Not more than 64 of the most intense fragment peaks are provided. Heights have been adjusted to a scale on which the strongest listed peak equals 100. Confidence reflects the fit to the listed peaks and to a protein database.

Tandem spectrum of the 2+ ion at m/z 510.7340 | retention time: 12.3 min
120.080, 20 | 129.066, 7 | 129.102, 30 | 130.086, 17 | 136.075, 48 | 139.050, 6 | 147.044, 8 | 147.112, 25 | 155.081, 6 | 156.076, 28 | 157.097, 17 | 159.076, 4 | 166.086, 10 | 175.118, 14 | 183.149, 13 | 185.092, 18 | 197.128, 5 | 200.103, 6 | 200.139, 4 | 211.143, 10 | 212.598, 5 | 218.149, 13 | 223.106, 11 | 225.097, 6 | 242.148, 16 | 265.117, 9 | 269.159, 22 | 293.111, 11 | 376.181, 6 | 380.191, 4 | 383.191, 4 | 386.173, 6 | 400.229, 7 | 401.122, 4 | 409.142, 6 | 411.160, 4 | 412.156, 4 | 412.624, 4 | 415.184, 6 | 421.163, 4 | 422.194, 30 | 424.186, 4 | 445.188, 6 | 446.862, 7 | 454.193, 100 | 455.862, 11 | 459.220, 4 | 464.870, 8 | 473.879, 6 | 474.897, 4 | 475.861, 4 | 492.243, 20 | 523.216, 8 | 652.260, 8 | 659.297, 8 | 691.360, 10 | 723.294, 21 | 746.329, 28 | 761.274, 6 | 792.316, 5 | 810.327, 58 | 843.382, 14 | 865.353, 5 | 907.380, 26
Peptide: IPSAEM[Oxidation]NDK, very high
Molecular formula: C41H69N11O17S; Calculated monoisotopic mass: 1019.4594 Da; Error: -5.8 ppm; Explained intensity: 49%; Cleavages seen: 7 of 8; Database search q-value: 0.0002; Precursor neutral mass: 1019.453 Da
Fragment matches: 147.112 -> y1; 376.181 -> y3; 523.216 -> y4; 652.260 -> y5; 723.294 -> y6; 810.327 -> y7; 907.380 -> y8; 454.193 -> y8 2+; 211.143 -> b2; 129.102 -> y1-H2O; 130.086 -> y1-NH3; 459.220 -> y4-CH4SO; 659.297 -> y6-CH4SO; 746.329 -> y7-CH4SO; 792.316 -> y7-H2O; 843.382 -> y8-CH4SO; 422.194 -> y8-CH4SO 2+; 445.188 -> y8-H2O 2+; 183.149 -> a2

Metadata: The sample derives from Mus musculus. Sample details: strain: C57BL/6J; material: quadriceps muscle; extract: multiplexed kinase inhibitor bead enrichment. Enzymatic digestion was performed using trypsin. Recorded with HCD fragmentation (instrument: Q Exactive HF).